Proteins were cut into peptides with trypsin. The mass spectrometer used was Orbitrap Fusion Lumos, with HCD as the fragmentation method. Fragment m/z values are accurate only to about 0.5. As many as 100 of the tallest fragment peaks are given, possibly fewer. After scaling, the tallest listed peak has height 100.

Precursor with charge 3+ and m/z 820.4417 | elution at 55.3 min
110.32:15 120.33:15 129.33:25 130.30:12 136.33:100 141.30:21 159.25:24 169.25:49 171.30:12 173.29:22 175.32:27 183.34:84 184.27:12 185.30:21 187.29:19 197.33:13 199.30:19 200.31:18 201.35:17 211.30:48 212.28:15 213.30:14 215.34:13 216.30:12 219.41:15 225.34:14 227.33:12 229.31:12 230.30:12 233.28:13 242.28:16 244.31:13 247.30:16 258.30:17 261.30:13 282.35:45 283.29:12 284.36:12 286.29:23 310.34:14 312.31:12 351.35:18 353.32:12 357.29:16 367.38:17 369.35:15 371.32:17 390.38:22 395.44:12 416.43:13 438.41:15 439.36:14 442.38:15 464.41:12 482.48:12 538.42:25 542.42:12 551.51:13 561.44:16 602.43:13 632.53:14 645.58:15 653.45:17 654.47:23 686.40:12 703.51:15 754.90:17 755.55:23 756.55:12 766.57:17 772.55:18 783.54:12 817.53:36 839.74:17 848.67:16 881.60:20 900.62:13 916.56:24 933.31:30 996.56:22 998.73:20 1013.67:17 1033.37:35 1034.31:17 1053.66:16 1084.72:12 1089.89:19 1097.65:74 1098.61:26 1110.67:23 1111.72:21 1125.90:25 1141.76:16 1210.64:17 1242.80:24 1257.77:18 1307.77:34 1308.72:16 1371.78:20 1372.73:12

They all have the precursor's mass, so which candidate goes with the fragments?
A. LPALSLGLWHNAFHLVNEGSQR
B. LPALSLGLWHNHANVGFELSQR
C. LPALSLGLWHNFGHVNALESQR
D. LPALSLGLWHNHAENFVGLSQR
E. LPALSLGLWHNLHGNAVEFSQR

Chosen: C (LPALSLGLWHNFGHVNALESQR). Totals of matched b and y ions: 13 for A, 14 for B, 20 for C, 14 for D and 14 for E.

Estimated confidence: highly likely, 90%
What each peak is: a2 at 183.34; b2 at 211.30; b3 at 282.35; y7 at 817.53; y18^2+ at 1033.37; y16^2+ at 933.31; y1 at 175.32; y8 at 916.56; imm. W at 159.25; y10 at 1110.67; y2-NH3 at 286.29; y3 at 390.38; y12 at 1371.78; y19^2+ at 1089.89; b14^2+ at 772.55; y11 at 1257.77; a4 at 367.38; y9 at 1053.66; imm. H at 110.32; y6 at 703.51; imm. F at 120.33; y5 at 632.53; b5 at 482.48; y12 iso1 at 1372.73; y12^2+ or y6-NH3 at 686.40; b4 at 395.44; b5-H2O at 464.41